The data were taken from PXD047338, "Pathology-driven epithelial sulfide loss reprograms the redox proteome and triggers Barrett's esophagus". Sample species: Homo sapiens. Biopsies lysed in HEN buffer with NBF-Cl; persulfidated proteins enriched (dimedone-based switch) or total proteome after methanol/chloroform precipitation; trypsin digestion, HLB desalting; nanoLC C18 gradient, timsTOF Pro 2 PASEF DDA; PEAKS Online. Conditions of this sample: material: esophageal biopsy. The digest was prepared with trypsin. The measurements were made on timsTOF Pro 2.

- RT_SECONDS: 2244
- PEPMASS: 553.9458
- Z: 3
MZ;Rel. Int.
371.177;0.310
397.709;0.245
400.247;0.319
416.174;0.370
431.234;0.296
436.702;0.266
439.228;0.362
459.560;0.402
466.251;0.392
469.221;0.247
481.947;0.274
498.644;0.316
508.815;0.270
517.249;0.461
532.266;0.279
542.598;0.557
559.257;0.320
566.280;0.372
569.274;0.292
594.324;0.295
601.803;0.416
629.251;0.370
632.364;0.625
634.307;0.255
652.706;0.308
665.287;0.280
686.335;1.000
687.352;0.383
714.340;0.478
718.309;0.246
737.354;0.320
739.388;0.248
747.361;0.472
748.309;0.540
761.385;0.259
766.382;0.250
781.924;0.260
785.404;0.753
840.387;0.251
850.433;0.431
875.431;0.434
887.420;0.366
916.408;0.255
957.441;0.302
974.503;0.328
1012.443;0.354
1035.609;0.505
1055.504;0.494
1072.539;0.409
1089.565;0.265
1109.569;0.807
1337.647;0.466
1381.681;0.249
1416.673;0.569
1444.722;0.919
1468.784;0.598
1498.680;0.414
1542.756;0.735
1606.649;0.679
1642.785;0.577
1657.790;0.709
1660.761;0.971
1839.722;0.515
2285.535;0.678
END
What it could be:
1. KEAELDVNEELDKK 90%
Modifications: none | Formula: C70H118N18O28 | Theoretical neutral mass: 1658.8363 Da | Precursor error: -12.5 ppm | Observed mass: 1658.816 Da
Fragment ions: 632.364 y5, 686.335 b6, 766.382 y13 2+, 785.404 b7, 875.431 y7, 974.503 y8